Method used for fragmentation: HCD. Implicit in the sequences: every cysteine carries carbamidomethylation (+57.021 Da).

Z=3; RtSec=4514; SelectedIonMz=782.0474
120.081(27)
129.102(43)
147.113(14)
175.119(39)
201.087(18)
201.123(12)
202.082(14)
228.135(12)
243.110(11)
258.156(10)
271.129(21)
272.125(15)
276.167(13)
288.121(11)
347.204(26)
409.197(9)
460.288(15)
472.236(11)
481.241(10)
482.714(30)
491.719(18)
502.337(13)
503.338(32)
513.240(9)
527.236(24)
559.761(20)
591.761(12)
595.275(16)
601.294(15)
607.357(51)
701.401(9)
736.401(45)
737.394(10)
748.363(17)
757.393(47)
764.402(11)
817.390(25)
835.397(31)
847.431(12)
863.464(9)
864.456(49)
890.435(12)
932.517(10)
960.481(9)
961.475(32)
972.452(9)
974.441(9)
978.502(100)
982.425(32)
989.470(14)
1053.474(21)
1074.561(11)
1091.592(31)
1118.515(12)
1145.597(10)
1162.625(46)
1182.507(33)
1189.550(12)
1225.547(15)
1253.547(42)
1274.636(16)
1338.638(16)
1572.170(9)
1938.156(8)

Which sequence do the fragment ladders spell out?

A neutral mass of 2343.120 Da follows from the precursor at m/z 782.0474 with charge 3+.

y series, C-terminal end first, starting from the mass of water plus a proton (19.018):
y1 175.119: +156.101 = R
y2 276.167: +101.048 = T
y3 347.204: +71.037 = A
y4 460.288: +113.084 = L/I
y5 607.357: +147.069 = F
y6 736.401: +129.044 = E
y7 864.456: +128.055 = Q
y8 978.502: +114.046 = N
y9 1091.592: +113.090 = L/I
y10 1162.625: +71.033 = A
Subtract the last y ion from the whole peptide (MH+): 1181.50 = a gap, not read here

b series from the N-terminal end, starting value H+ (1.007):
b? 601.294: +600.287 = a gap, not read here
b? 748.363: +147.069 = F
b? 835.397: +87.034 = S
b? 982.425: +147.028 = M(+15.99)
b? 1053.474: +71.049 = A
b? 1182.507: +129.033 = E
b? 1253.547: +71.040 = A

That gives [600.287 Da]FSM[Oxidation]AEALNQEFLATR; these steps do not settle the rest. Mass does not tell L from I, so L stands for either.

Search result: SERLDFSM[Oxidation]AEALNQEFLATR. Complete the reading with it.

600.287 = SERLD (calculated 600.287)
The whole peptide comes to 2343.117 Da, against 2343.120 measured.

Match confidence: firm, 99%
Assignments:
* 120.081 = immonium F
* 175.119 = y1
* 201.087 = internal-AE
* 228.135 = internal-LN
* 243.110 = internal-NQ
* 258.156 = y2-H2O
* 272.125 = internal-AEA
* 276.167 = y2
* 347.204 = y3
* 409.197 = b7-H2O++
* 460.288 = y4
* 481.241 = y8-NH3++
* 482.714 = b8-H2O++
* 491.719 = b8++
* 527.236 = b9++
* 591.761 = b10++
* 601.294 = b5
* 607.357 = y5
* 736.401 = y6
* 748.363 = b6
* 817.390 = b7-H2O
* 835.397 = b7
* 847.431 = y7-NH3
* 864.456 = y7
* 961.475 = y8-NH3
* 978.502 = y8
* 982.425 = b8
* 989.470 = b9-CH4SO
* 1053.474 = b9
* 1074.561 = y9-NH3
* 1091.592 = y9
* 1118.515 = b10-CH4SO
* 1145.597 = y10-NH3
* 1162.625 = y10
* 1182.507 = b10
* 1189.550 = b11-CH4SO
* 1225.547 = a11
* 1253.547 = b11
* 1274.636 = y11-NH3